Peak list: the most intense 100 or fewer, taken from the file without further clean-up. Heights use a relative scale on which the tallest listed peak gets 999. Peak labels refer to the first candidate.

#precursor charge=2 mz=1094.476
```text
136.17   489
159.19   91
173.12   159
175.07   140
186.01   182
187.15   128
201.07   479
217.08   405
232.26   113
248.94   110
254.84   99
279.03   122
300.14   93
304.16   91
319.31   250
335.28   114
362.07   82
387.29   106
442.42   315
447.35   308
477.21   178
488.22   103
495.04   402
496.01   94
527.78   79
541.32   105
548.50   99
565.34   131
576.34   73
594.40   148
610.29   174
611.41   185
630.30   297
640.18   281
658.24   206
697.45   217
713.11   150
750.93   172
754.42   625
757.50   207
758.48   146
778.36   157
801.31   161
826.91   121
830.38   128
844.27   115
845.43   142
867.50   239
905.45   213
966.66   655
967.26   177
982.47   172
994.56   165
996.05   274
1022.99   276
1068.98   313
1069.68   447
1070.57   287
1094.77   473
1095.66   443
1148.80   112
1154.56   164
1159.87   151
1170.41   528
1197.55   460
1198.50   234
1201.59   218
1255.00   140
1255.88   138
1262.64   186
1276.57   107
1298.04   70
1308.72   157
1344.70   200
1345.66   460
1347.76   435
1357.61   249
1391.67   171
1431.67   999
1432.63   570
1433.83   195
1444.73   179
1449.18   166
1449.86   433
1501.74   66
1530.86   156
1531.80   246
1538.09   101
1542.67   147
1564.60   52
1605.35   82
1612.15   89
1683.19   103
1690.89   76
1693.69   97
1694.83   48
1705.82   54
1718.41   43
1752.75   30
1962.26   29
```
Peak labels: 175.07 = y1 +R | 232.26 = y2 +G | 319.31 = y3 +S | 447.35 = y4 +Q | 610.29 = y5 +Y | 697.45 = y6 +S | 754.42 = y7 +G | 867.50 = y8 +I | 982.47 = y9 +D | 1069.68 = y10 +S | 1197.55 = y11 +Q | 1344.70 = y12 +F | 1431.67 = y13 +S | 1530.86 = y14 +V | 1693.69 = y15 +Y | 217.08 = b2 +SE | 495.04 = b4 +YD | 658.24 = b5 +Y | 757.50 = b6 +V | 844.27 = b7 +S | 362.07 = b3-H2O | 477.21 = b4-H2O | 640.18 = b5-H2O | 630.30 = a5 | 136.17 = Imm-Y | 496.01 = b4 iso1 | 1070.57 = y10 iso1 | 1198.50 = y11 iso1 | 1432.63 = y13 iso1 | 1694.83 = y15 iso1
First choice: SEYDYVSFQSDIGSYQSGR
Conf.: near certain, 99%
Mods: none; Chemical formula: C95H134N24O36; Monoisotopic mass: 2186.9393 Da; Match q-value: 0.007; Protein's organism: Mus musculus; Measured neutral mass: 2186.937 Da; Specificity: one end was not made by the enzyme

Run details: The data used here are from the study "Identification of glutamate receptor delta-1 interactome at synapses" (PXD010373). The analysed material came from Mus musculus. Experimental condition: strain: Swiss; material: brain synaptic membrane fraction; time: postnatal day 15; extract: immunoprecipitation, on-bead tryptic digest. The protease used was trypsin. The fragmentation method was HCD, and the measurements were made on Orbitrap Fusion Lumos. The fragment scans are low resolution (about ±0.5 m/z).